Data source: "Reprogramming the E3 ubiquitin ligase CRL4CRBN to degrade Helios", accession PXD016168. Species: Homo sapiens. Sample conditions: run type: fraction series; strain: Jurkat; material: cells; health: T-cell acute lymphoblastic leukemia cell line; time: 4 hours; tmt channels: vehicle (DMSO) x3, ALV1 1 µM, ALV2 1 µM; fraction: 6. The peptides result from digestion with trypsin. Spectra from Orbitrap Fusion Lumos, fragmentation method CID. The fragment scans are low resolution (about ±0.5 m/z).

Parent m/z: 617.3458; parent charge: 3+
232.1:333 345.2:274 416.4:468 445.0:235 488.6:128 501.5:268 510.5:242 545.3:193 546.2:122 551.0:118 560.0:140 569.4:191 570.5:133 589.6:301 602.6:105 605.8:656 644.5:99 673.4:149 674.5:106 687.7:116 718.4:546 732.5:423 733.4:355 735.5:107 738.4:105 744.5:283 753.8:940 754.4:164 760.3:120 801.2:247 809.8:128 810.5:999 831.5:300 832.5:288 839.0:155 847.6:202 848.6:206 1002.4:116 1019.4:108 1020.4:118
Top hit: [TMT6plex]-ILLYVGSDSQEALGR
Posterior probability: 99%
Cleavages seen: 11 of 14
Organism: Homo sapiens
Precursor neutral mass: 1849.016 Da
Peptide ends: one end was not made by the enzyme
Order taken from the database: G6-S7, G14-R15
Assigned peaks: y2 = 232.1, y3 = 345.2, b5++ or y4 = 416.4, b7++ = 488.6, y10++ = 510.5, y5 = 545.3, y11++ = 560.0, b3 = 569.4, b9++ = 589.6, b10-H2O++ = 644.5, y6 = 673.4, b11++ = 718.4, b4 = 732.5, b12-H2O++ = 744.5, b12++ = 753.8, y14++ = 754.4, y7 = 760.3, b13++ = 809.8, b5 = 831.5, y10-NH3 = 1002.4, y10 = 1019.4